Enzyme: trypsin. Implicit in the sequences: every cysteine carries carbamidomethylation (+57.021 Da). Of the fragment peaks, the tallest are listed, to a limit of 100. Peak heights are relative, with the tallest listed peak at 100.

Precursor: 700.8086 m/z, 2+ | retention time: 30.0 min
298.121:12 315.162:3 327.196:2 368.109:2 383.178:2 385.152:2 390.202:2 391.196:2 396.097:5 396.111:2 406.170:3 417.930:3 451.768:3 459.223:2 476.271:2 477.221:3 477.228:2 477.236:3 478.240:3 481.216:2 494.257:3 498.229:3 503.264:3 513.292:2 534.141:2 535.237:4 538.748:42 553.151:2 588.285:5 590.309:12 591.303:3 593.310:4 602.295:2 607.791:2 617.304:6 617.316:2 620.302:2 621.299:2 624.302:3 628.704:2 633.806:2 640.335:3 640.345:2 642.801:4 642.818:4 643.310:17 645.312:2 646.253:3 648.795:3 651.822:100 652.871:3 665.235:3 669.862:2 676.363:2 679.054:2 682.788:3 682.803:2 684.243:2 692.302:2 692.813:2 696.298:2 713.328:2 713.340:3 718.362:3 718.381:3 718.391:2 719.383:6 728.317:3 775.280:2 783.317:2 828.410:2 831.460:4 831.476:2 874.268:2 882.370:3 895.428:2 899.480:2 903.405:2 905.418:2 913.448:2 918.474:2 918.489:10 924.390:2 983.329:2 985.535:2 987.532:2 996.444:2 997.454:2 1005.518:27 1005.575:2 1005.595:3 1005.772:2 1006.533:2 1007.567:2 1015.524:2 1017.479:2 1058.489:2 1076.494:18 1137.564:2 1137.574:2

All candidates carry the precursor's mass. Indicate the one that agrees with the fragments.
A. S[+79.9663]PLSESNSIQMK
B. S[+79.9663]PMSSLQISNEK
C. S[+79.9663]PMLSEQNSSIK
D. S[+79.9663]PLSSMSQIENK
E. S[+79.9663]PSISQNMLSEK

Chosen: B (S[+79.9663]PMSSLQISNEK).

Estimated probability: 0.99
Fragment annotation:
390.20,y3
477.23,y4
590.31,y5
718.38,y6
831.46,y7
918.49,y8
1005.52,y9
503.26,y9²⁺
617.32,y11²⁺
396.10,b3
924.39,b8
459.22,y4-H2O
494.26,y9-H2O²⁺
298.12,b3-H3PO4
385.15,b4-H3PO4
665.24,b6-H2O
713.33,b7-H3PO4
913.45,b9-H3PO4
368.11,a3
651.82,precursor-H3PO4²⁺
692.30,precursor-NH3²⁺